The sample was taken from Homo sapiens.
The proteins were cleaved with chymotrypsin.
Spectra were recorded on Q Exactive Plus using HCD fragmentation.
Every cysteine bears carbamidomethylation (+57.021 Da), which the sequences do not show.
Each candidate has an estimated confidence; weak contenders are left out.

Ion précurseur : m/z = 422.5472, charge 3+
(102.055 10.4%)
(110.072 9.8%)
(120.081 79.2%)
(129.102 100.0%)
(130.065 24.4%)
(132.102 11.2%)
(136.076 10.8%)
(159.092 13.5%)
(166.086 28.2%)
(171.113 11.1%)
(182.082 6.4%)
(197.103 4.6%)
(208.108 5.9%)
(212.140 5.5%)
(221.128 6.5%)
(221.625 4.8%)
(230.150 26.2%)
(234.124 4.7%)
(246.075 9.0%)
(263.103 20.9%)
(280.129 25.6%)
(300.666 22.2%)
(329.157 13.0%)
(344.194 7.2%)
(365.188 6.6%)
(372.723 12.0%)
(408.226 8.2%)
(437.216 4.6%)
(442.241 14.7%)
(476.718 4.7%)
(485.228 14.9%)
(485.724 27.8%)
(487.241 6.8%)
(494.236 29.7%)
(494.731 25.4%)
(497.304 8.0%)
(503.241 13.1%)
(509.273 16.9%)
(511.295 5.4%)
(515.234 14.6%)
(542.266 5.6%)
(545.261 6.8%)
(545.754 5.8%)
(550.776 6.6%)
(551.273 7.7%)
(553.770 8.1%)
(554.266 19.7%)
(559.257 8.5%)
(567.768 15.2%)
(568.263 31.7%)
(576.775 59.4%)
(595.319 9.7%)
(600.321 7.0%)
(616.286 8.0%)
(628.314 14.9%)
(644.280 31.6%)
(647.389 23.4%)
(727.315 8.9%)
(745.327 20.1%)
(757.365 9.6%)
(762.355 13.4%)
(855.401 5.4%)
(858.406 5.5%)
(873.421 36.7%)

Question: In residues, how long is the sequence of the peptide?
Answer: 10 residues in total.

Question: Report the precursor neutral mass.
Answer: 1264.620 Da, the result of (m/z minus 1.00728) times 3.

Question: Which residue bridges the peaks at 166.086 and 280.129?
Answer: Between the peaks lies a gap of 114.043, matching asparagine (N), for which the residue mass is 114.043.

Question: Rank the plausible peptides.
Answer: IGRDWETKNF
Confidence: 99%

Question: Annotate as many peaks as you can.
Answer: 120.081 is immonium F, 576.775 is y9²⁺, 568.263 is y9-NH3²⁺, 166.086 is y1, 280.129 is y2, 263.103 is y2-NH3, 509.273 is y4, 567.768 is y9-H2O²⁺, 628.314 is b5, 442.241 is b4, 515.234 is GRDW internal, 159.092 is immonium W, 329.157 is GRD internal, 171.113 is b2, 102.055 is immonium E, 757.365 is b6, 408.226 is y3, 551.273 is b9²⁺ 13C, 344.194 is TKN internal, 600.321 is a5, 550.776 is b9²⁺, 542.266 is b9-NH3²⁺, 858.406 is b7, 221.625 is b4²⁺

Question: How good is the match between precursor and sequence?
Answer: Expected m/z 422.5473; deviation -0.2 ppm.

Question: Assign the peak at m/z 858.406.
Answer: At m/z 858.406 the ion is b7, which denotes the first 7 residues (IGRDWET), charge 1+.